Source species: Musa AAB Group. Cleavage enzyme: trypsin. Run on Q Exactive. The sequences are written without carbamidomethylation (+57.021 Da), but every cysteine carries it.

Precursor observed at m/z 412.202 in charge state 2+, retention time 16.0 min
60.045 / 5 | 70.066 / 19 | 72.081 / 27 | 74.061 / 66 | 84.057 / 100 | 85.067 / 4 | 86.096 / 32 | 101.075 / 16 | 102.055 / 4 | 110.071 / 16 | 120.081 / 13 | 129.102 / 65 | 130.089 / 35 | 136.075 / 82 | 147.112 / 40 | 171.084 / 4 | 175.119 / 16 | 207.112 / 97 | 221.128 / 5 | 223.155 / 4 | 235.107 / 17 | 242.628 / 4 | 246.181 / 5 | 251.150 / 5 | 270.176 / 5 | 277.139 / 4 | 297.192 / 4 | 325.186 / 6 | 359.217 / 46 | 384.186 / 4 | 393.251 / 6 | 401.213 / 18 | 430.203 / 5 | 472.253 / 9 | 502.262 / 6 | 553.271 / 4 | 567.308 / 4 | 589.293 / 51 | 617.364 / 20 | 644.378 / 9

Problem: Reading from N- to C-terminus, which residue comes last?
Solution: That is arginine (R).

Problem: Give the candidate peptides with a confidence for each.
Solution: AYSTPER, 0.95

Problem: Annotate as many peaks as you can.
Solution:
  60.05 immonium S
  70.07 immonium P
  74.06 immonium T
  102.06 immonium E
  136.08 immonium Y
  175.12 y(1)
  207.11 a(2)
  235.11 b(2)
  242.63 y(4)-H2O++
  384.19 y(3)-NH3
  401.21 y(3)
  502.26 y(4)
  589.29 y(5)

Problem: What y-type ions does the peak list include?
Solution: y1, y3, y4 and y5.

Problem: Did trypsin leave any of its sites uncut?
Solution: No.